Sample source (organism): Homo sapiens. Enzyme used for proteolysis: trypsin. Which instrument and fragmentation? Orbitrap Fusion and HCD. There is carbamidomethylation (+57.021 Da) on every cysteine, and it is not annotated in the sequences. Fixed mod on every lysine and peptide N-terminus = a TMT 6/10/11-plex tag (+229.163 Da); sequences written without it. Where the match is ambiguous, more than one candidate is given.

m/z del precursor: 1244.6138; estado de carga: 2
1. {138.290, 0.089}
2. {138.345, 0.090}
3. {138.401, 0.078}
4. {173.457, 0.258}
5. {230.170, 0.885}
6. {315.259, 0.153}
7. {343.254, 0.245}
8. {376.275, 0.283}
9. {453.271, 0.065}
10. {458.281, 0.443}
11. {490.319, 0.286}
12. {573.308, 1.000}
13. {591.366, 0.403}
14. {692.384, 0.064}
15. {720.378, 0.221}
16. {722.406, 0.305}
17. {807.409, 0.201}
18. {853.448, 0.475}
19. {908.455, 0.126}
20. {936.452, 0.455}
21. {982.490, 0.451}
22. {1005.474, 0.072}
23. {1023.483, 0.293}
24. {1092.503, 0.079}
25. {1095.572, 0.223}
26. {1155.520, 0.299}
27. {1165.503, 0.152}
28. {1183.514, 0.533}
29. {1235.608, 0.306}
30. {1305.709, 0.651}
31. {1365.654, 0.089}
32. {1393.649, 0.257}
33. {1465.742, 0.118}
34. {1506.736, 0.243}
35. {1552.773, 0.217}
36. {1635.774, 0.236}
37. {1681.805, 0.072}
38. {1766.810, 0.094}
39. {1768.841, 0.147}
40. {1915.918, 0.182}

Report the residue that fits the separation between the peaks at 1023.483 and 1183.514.
Between the peaks lies a gap of 160.031, matching cysteine (C) with carbamidomethylation, for which the residue mass is 160.031.

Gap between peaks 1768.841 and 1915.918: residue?
Gap of 147.077 observed, consistent with residue mass 147.068 for phenylalanine (F).

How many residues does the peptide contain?
Peptide length = 17 residues.

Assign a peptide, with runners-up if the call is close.
IDDFSESCPLLEMMTNK (confidence 0.99)

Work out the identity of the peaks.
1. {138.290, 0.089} none
2. {138.345, 0.090} none
3. {138.401, 0.078} none
4. {173.457, 0.258} none
5. {230.170, 0.885} cleaved tag
6. {315.259, 0.153} a1
7. {343.254, 0.245} b1
8. {376.275, 0.283} y1
9. {453.271, 0.065} int. PLLE
10. {458.281, 0.443} b2
11. {490.319, 0.286} y2
12. {573.308, 1.000} b3
13. {591.366, 0.403} y3
14. {692.384, 0.064} a4
15. {720.378, 0.221} b4
16. {722.406, 0.305} y4
17. {807.409, 0.201} b5
18. {853.448, 0.475} y5
19. {908.455, 0.126} a6
20. {936.452, 0.455} b6
21. {982.490, 0.451} y6
22. {1005.474, 0.072} b7-H2O
23. {1023.483, 0.293} b7
24. {1092.503, 0.079} none
25. {1095.572, 0.223} y7
26. {1155.520, 0.299} a8
27. {1165.503, 0.152} b8-H2O
28. {1183.514, 0.533} b8
29. {1235.608, 0.306} parent-H2O(2+)
30. {1305.709, 0.651} y9
31. {1365.654, 0.089} a10
32. {1393.649, 0.257} b10
33. {1465.742, 0.118} y10
34. {1506.736, 0.243} b11
35. {1552.773, 0.217} y11
36. {1635.774, 0.236} b12
37. {1681.805, 0.072} y12
38. {1766.810, 0.094} b13
39. {1768.841, 0.147} y13
40. {1915.918, 0.182} y14

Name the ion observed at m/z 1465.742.
Peak m/z 1465.742 -> y10: the last 10 residues (CPLLEMMTNK), charge 1+.

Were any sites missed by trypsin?
Missed sites: 0.